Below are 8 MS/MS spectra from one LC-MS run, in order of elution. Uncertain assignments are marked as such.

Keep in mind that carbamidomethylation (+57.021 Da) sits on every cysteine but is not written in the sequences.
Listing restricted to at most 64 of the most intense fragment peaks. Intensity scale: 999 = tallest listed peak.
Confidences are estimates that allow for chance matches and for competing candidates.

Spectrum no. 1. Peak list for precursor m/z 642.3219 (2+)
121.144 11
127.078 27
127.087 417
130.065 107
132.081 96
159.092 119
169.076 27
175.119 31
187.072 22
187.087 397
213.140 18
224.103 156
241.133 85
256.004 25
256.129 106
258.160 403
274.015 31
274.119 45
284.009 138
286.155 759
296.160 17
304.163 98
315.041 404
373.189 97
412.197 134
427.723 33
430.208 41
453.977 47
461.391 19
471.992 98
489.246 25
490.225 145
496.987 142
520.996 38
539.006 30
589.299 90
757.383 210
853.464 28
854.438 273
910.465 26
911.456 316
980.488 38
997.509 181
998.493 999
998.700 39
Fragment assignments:
ion	m/z
y10	998.493
b2	286.155
a2	258.160
y9	911.456
y8	854.438
y7	757.383
y4	490.225
b4-H2O	412.197
imm W	159.092
y2	304.163
b3	373.189
y5	589.299
internal-WS	274.119
b4	430.208
b10	980.488
y8^2	427.723
y1	175.119
internal-GQ(deam)	187.072
Possible peptides:
- VWSGPPAVGQ(deam)ER	very strong, 99%

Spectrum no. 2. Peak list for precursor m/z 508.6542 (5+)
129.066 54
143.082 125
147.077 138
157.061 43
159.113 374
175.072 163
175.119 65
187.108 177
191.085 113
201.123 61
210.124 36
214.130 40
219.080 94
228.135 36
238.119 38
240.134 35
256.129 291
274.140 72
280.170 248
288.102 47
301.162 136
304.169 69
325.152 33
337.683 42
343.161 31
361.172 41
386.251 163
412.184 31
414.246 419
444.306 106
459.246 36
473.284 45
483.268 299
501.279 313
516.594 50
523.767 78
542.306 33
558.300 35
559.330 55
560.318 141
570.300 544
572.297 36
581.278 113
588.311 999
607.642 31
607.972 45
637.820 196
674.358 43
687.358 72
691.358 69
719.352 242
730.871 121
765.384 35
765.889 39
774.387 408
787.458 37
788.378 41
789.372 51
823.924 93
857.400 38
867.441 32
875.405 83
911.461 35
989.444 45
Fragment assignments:
ion	m/z
b6	588.311
b6-H2O	570.300
b4	414.246
y13^2	774.387
internal-SV-CO	159.113
b5	501.279
b5-H2O	483.268
internal-SSV-H2O	256.129
y4^2	280.170
b7	719.352
y10^2	637.820
internal-SV	187.108
a4	386.251
internal-SS	175.072
a6	560.318
internal-SS-CO	147.077
b3	301.162
y12^2	730.871
y9^2	581.278
internal-SM-CO	191.085
y3	444.306
internal-SM	219.080
y14^2	823.924
b9-H2O	875.405
y8^2	523.767
y11^2	687.358
internal-SSV	274.140
a7	691.358
y1	175.119
internal-SI	201.123
y4	559.330
y13^3	516.594
y16^3 13C	607.972
a5	473.284
internal-SS-H2O	157.061
y5	674.358
y5^2	337.683
internal-SSVS	361.172
b8-H2O	788.378
b2	214.130
y13-H2O^2 13C	765.889
y7^2	459.246
y13-H2O^2	765.384
y4-NH3	542.306
y15^2	867.441
y16^3	607.642
Possible peptides:
- RGSISSMSSVSSVLDEKDDDRIR	very strong, 99%

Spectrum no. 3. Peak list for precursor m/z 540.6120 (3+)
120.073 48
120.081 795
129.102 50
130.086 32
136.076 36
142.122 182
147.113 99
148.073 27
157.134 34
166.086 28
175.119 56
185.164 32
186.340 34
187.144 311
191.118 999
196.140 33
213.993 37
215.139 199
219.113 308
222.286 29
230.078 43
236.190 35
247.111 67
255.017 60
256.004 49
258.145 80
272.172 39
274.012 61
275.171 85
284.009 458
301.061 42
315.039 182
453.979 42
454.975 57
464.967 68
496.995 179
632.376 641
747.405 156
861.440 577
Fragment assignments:
ion	m/z
imm F	120.081
y5	632.376
y7	861.440
y6	747.405
y1	147.113
y2	275.171
y2-NH3	258.145
y1-H2O	129.102
y1-NH3	130.086
Possible peptides:
- (carb)-FHGRAFNDPFIQK	strong, 90%

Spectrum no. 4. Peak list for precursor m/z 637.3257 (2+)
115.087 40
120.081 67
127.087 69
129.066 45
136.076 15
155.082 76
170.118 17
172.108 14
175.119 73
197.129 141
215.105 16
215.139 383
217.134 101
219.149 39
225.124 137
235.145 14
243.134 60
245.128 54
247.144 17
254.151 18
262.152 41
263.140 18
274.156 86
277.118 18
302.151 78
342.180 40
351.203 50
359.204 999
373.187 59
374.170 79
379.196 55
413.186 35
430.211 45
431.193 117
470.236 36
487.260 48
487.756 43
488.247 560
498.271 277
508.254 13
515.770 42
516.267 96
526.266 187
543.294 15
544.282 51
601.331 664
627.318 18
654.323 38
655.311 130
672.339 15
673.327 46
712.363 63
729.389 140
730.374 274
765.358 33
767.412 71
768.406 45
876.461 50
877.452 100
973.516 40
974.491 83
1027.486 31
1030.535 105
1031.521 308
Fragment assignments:
ion	m/z
y3	359.204
y5	601.331
y4	488.247
a2	215.139
b5-H2O	526.266
y6	729.389
b2-H2O	225.124
b6-NH3	655.311
y9	1030.535
y9^2 13C	516.267
internal-GPF	302.151
internal-GP	155.082
y1	175.119
b7-H2O	767.412
internal-GP-CO	127.087
imm F	120.081
y6-NH3	712.363
b2	243.134
internal-PFQ	373.187
b4-H2O	379.196
y2-NH3	245.128
b5	544.282
y7	876.461
y8^2	487.260
internal-GPFQ	430.211
y9^2	515.770
y2	262.152
y8	973.516
y3-NH3	342.180
b6-H2O	654.323
y4-H2O	470.236
b6	672.339
Possible peptides:
- EIGPFQLEPSR isolated at M+1	weak, 45%
- EIGPFQ(deam)LEPSR	weak, 45%
Deamidation and a 13C precursor both add about 1 Da.

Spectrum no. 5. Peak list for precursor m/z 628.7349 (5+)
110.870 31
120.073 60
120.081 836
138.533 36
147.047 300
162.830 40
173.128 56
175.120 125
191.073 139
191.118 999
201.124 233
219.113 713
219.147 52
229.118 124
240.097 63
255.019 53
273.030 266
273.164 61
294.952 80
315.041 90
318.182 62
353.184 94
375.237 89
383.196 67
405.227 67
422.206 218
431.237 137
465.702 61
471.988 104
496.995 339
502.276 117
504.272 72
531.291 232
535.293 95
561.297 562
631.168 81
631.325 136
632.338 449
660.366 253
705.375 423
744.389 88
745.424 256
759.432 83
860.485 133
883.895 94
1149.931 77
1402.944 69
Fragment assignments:
ion	m/z
a2	191.118
imm F	120.081
b2	219.113
y5	561.297
y6	660.366
internal-TV	201.124
y8	860.485
y1	175.120
internal-VE	229.118
y3	375.237
y7	759.432
y4	504.272
b3	318.182
internal-TV-CO	173.128
Possible peptides:
- AFVENYPQFKKMSGTVSKHVTVVGELSR isolated at M+1	strong, 90%

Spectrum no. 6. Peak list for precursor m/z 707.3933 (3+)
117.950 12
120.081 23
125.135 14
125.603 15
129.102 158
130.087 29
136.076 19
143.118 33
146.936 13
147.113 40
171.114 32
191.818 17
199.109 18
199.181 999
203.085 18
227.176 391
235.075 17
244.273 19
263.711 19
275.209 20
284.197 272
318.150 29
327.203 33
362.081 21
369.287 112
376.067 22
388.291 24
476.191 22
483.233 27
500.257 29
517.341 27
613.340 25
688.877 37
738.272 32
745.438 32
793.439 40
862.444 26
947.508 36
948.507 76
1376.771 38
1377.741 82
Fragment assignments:
ion	m/z
a2	199.181
b2	227.176
b3	284.197
y1-H2O	129.102
y1	147.113
y6	793.439
y11^2	688.877
y16^2	947.508
internal-PTK	327.203
internal-LG-CO	143.118
internal-LG	171.114
internal-GLM(ox)	318.150
y1-NH3	130.087
y4	517.341
y14^2	862.444
b6-H2O	613.340
y3	388.291
imm F	120.081
y2	275.209
internal-PT	199.109
internal-M(ox)S	235.075
Possible peptides:
- LLGLM(ox)SLPTKEQFEELKK	very strong, 99%

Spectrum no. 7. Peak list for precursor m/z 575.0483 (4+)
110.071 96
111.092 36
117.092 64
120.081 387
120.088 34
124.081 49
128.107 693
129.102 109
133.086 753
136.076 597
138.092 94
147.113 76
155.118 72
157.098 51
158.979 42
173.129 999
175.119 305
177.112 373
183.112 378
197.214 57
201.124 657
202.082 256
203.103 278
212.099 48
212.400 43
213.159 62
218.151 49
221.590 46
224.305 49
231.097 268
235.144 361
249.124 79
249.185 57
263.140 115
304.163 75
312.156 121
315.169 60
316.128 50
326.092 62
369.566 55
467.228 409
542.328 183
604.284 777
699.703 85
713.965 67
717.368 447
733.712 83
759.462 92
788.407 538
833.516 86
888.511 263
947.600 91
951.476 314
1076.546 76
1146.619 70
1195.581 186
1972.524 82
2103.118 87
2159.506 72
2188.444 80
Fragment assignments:
ion	m/z
a2	173.129
y4	604.284
b2	201.124
imm Y	136.076
y6	788.407
y5	717.368
y3	467.228
imm F	120.081
b2-H2O	183.112
y7	951.476
y1	175.119
internal-TE-CO	203.103
internal-TE	231.097
y9	1195.581
b3-H2O	312.156
imm H	110.071
y17^3	699.703
y2	304.163
internal-LV	213.159
Possible peptides:
- VTEFDAARLVMLYALHYER	very strong, 99%

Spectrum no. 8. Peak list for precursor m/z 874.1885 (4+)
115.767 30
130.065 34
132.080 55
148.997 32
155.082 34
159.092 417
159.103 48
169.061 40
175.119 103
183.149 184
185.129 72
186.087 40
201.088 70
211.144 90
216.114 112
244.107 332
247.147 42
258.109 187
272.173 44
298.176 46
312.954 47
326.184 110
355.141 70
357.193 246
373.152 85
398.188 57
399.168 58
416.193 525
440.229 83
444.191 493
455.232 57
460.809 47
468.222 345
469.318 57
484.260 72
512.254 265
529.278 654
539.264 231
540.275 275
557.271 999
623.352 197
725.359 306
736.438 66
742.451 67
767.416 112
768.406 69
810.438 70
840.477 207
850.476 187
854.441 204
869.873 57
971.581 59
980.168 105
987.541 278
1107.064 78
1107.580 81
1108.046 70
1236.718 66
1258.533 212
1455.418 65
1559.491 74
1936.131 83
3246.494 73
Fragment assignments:
ion	m/z
b5	557.271
a5	529.278
a4	416.193
b4	444.191
imm W	159.092
y8	987.541
internal-PLSGGQ	540.275
internal-GWL	357.193
b5-H2O	539.264
y14^2	840.477
b8	854.441
y5	623.352
b3	258.109
y7	850.476
b7	767.416
y1	175.119
internal-EGW	373.152
y19^2	1107.064
internal-EGW-H2O	355.141
b2	201.088
y6	736.438
internal-PLS	298.176
Possible peptides:
- AEGWLPLSGGQGQSEDSDPLLQQIHNITSFIR	strong, 90%

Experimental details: In terms of species, the sample is from Homo sapiens. The protease used was trypsin. Fragmentation: HCD.